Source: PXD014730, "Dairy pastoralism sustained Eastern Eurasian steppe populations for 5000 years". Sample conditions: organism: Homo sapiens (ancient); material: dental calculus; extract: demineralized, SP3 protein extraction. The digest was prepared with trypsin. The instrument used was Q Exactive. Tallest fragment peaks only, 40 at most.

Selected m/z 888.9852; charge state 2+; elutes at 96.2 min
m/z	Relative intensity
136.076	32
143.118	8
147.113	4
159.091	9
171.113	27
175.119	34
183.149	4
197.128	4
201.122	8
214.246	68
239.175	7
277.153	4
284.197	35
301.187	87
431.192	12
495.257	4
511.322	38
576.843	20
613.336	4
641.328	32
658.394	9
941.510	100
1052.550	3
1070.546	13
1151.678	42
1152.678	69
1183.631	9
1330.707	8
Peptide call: VALYFLEPGEFPLPGK
Assignment confidence: 99%
Matched intensity: 61%; Precursor neutral mass: 1775.956 Da; Order not shown by the fragments: V1-A2, P8-E10, P12-L13, P14-G15
Marked peaks: {"136.076": "Y immonium", "143.118": "a2", "147.113": "y1", "171.113": "b2", "277.153": "int LY", "284.197": "b3", "301.187": "y3", "431.192": "int PGEF", "495.257": "int ALYF", "511.322": "y5", "641.328": "int PGEFPL", "658.394": "y6", "941.510": "y9", "1052.550": "y10-H2O", "1070.546": "y10", "1183.631": "y11", "1330.707": "y12"}